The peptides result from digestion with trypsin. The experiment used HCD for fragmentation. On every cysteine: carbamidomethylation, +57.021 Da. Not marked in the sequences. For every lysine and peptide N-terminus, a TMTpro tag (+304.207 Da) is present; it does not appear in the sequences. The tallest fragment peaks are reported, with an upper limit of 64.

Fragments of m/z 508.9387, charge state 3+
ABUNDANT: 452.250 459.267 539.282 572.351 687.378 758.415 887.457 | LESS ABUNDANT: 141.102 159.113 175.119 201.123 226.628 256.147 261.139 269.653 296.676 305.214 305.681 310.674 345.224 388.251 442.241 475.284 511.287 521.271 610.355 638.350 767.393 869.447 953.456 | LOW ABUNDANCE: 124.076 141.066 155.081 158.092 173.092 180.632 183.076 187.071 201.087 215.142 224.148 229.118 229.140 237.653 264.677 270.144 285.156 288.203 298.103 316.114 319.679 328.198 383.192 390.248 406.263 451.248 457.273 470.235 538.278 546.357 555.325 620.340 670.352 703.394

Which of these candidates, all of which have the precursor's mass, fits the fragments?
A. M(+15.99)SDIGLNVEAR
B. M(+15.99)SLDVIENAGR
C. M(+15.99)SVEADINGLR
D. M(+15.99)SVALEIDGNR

Option C. Number of matched b and y ions: 5 for A, 5 for B, 13 for C and 5 for D.

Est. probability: 0.99
Ions assigned: y8 887.457; b2 539.282; y7 758.415; b1 452.250; y5 572.351; y6 687.378; y4 459.267; b2-H2O 521.271; b3 638.350; y8-H2O 869.447; b4 767.393; b6 953.456; y3 345.224; y1 175.119; whole tag 305.214; y4-NH3 442.241; b2-CH4SO 475.284; int(VE-CO) 201.123; a3 610.355; a2 511.287; b3-H2O 620.340; b4-CH4SO 703.394; int(EAD-H2O) 298.103; int(VE) 229.118; y1-NH3 158.092; int(EA-H2O) 183.076; int(ING) 285.156; y6-NH3 670.352; int(EAD) 316.114; int(EA) 201.087; y3-NH3 328.198; y2 288.203; int(EA-CO) 173.092; y5-NH3 555.325; int(AD) 187.071